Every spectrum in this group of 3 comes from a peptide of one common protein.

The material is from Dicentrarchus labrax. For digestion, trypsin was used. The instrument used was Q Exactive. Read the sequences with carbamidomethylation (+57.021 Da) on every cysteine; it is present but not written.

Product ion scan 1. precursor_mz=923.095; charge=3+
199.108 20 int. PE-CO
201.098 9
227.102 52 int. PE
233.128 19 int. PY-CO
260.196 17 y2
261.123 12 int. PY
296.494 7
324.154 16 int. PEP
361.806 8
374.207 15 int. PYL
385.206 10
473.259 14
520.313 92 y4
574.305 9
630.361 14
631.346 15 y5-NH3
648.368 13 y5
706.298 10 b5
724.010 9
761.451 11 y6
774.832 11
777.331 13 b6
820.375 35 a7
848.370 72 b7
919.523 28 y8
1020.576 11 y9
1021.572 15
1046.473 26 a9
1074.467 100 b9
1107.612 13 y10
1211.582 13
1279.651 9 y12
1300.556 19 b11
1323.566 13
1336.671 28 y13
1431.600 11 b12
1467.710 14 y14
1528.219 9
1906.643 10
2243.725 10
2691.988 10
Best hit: YCRPEAAPEPEMGGDSTGTIQPYLK (0.99)

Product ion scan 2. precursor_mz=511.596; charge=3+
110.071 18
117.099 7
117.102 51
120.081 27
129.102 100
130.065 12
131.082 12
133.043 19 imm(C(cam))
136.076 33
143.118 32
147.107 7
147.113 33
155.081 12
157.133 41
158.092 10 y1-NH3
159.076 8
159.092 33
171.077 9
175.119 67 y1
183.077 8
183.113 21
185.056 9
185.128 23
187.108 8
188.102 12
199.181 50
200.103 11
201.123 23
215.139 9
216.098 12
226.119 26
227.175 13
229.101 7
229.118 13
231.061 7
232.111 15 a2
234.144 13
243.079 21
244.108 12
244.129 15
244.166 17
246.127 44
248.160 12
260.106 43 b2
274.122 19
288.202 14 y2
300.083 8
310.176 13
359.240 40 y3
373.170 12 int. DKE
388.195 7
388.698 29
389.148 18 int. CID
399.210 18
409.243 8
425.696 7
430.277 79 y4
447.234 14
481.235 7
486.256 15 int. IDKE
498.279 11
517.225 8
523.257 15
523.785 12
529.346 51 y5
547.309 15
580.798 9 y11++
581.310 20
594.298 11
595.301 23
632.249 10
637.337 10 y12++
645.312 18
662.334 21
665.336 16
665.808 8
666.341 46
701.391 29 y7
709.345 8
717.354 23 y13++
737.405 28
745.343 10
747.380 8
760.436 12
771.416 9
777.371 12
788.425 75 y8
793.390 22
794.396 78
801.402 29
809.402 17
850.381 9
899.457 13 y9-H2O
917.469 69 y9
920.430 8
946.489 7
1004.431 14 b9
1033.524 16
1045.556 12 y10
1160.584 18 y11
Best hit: VCIDKESGDVAAIR (0.99)

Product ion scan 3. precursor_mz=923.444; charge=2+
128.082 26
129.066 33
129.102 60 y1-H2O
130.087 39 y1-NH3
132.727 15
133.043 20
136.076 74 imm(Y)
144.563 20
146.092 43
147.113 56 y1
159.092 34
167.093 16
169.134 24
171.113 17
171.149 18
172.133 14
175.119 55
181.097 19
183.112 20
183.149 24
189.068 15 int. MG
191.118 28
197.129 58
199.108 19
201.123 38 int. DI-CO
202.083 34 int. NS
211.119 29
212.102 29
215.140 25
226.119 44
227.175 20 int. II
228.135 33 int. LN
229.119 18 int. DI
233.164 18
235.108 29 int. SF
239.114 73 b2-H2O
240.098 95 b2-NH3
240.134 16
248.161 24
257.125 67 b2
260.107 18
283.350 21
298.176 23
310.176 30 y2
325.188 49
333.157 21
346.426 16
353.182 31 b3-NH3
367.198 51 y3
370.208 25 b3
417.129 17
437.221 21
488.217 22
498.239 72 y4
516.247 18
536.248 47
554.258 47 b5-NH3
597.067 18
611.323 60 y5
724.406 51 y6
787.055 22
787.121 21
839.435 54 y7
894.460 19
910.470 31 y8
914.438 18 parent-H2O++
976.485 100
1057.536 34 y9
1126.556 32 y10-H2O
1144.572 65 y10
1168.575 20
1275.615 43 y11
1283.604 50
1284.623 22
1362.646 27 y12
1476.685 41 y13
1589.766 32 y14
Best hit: QQLNSMSFADIIMGYK (0.99)

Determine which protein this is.
Signal transducer and activator of transcription (stat3, A0A8C4NU05).

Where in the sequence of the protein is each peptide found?
VCIDKESGDVAAIR (367-380), QQLNSMSFADIIMGYK (644-659), YCRPEAAPEPEMGGDSTGTIQPYLK (687-711).

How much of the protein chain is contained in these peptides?
The covered part amounts to 55 of 806 residues (7%).